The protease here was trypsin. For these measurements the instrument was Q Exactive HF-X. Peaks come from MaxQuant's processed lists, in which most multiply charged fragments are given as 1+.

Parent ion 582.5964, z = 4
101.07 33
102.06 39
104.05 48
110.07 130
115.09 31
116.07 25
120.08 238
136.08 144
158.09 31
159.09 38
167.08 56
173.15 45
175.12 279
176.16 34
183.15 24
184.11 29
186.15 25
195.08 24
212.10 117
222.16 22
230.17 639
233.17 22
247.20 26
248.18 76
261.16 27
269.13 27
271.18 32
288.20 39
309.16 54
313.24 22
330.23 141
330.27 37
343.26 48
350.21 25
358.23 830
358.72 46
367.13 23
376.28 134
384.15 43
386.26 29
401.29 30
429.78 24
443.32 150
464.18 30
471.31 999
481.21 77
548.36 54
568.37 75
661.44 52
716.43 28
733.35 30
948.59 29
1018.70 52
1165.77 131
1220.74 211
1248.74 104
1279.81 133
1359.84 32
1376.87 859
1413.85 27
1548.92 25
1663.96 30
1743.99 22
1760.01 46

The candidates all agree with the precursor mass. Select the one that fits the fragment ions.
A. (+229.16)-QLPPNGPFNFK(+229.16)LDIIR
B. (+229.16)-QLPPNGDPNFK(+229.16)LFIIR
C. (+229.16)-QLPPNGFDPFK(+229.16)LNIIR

It is B, (+229.16)-QLPPNGDPNFK(+229.16)LFIIR. b and y ions matched: 8 for A, 14 for B and 8 for C.

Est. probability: 0.99
Fragment matches: b2 (471.31), y9 (1376.87), b1 (358.23), cleaved tag (230.17), y1 (175.12), immonium F (120.08), a2 (443.32), a1 (330.23), y8 (1279.81), y7 (1165.77), int(PN) (212.10), int(PPNGD) (481.21), b3 (568.37), y4 (548.36), int(PPN) (309.16), y6 (1018.70), y5 (661.44), y13 (1760.01), int(PNGD) (384.15), y2 (288.20), immonium Q (101.07), y2-17 (271.18), y9-17 (1359.84), y1-17 (158.09), y3 (401.29), int(PN-28) (184.11), int(PNFK(+229.16)) (716.43), int(LF) (261.16), int(PNG) (269.13), y11 (1548.92), int(LF-28) (233.17)